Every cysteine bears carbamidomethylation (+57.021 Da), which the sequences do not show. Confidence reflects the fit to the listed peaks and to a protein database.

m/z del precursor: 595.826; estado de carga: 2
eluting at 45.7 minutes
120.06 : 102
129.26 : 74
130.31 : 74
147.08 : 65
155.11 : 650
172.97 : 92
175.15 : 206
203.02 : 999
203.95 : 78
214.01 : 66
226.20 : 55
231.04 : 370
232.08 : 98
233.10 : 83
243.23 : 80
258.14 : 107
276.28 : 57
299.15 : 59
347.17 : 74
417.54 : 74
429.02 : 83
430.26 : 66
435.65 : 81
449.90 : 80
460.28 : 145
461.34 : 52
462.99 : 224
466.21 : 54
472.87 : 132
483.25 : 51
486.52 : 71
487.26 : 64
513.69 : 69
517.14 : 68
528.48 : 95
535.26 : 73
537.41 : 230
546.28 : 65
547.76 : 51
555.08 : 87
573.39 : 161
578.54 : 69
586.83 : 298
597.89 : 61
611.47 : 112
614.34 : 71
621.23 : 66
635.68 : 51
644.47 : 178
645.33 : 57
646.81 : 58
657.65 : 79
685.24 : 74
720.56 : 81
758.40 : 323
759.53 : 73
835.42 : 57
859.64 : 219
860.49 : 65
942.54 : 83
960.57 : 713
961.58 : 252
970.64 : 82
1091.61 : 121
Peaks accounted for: 147.08: y1, 276.28: y2, 347.17: y3, 460.28: y4, 573.39: y5, 644.47: y6, 758.40: y7, 859.64: y8, 960.57: y9, 1091.61: y10, 546.28: y10^2+, 231.04: b2, 258.14: y2-H2O, 942.54: y9-H2O, 537.41: y10-H2O^2+, 203.02: a2, 586.83: precursor-H2O^2+, 461.34: y4 13C, 645.33: y6 13C, 759.53: y7 13C, 860.49: y8 13C, 961.58: y9 13C
First choice: VMTTNALLAEK (99%)
Modifications: none | Theoretical neutral mass: 1189.6377 Da | Backbone bonds with an ion: 10 of 10 | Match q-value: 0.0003 | From protein: Uncharacterized protein (KEC54_09020, A0AAX3WJQ9) | Taxon: Methylorubrum extorquens | Observed mass: 1189.637 Da

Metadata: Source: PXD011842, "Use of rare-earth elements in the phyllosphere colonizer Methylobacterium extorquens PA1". Material from Methylorubrum extorquens PA1 was analysed. The sample: strain: PA1; material: bacterial cells. Protein cleavage by trypsin. For these measurements the instrument was Orbitrap Fusion and fragmentation was done by HCD. Fragment m/z values are accurate only to about 0.5.